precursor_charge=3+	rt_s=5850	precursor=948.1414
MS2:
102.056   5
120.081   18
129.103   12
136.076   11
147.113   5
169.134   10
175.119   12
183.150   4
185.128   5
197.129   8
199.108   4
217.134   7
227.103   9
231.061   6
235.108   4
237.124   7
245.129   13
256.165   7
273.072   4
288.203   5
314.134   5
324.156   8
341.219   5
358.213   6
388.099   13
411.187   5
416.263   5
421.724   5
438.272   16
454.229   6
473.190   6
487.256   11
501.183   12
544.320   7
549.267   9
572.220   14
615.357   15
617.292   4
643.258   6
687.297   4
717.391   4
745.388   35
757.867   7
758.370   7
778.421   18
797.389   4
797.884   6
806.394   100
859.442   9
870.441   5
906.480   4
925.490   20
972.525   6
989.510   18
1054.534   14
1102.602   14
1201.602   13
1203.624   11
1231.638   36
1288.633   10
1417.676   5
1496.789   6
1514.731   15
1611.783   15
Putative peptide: KYAGEPVPFIEPPESFEFYAQQLR (confident, 99%)
Mods: none
Explained intensity: 75%
Protein: Leucine-rich PPR motif-containing protein, mitochondrial (LRPPRC, P42704)
Position in protein: 1364-1387
Organism: Homo sapiens
Ions assigned:
175.12 y1
288.20 y2
416.26 y3
544.32 y4
615.36 y5
778.42 y6
925.49 y7
1054.53 y8
1201.60 y9
1288.63 y10
1417.68 y11
1514.73 y12
757.87 y12++
1611.78 y13
806.39 y13++
549.27 b5
745.39 b7
421.72 b8++
989.51 b9
1102.60 b10
1231.64 b11
797.39 y13-H2O++
797.88 y13-NH3++
717.39 a7
169.13 int. PV-CO
197.13 int. PV
199.11 int. EP-CO
217.13 int. PF-CO
227.10 int. EP
235.11 int. YA
245.13 int. PF
314.13 int. PES
324.16 int. EPP
358.21 int. PFI
411.19 int. PPES
487.26 int. PFIE
687.30 int. PPESFE
102.06 E immonium
120.08 F immonium
136.08 Y immonium
758.37 y12++ 13C

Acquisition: Sampled organism(s): Homo sapiens. Conditions of this sample: material: kidney tissue; method: LC-MS/MS, Q Exactive HF. Fragmented using HCD.